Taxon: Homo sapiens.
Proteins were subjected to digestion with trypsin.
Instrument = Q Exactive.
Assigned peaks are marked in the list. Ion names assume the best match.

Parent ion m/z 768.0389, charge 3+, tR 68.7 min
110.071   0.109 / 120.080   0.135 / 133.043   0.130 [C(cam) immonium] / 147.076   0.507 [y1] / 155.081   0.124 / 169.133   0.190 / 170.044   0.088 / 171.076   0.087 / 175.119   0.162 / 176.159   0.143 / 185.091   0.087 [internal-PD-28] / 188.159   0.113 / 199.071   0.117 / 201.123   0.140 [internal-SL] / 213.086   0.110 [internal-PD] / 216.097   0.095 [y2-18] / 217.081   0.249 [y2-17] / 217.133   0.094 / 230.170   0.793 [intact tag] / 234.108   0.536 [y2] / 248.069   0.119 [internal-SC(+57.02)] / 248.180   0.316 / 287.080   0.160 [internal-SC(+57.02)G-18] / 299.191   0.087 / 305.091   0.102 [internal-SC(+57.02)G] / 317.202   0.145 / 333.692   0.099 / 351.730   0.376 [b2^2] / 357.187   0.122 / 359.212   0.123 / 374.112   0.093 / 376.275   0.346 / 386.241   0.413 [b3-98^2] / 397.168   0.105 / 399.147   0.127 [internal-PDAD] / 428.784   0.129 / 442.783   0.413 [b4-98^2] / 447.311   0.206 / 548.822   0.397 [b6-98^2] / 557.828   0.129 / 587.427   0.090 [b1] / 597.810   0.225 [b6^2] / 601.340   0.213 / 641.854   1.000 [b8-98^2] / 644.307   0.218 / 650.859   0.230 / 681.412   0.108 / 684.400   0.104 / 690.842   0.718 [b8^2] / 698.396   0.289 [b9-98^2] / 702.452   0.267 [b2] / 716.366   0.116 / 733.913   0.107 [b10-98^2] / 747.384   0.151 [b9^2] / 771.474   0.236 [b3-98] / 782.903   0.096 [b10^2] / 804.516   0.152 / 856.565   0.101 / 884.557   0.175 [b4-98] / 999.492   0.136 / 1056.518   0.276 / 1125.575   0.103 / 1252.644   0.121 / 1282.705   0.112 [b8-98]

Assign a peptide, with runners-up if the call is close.
(+229.16)-K(+229.16)DS(+79.97)LPDADLASC(+57.02)GSLSQ
Estimated probability: 99%

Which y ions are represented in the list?
y1 and y2.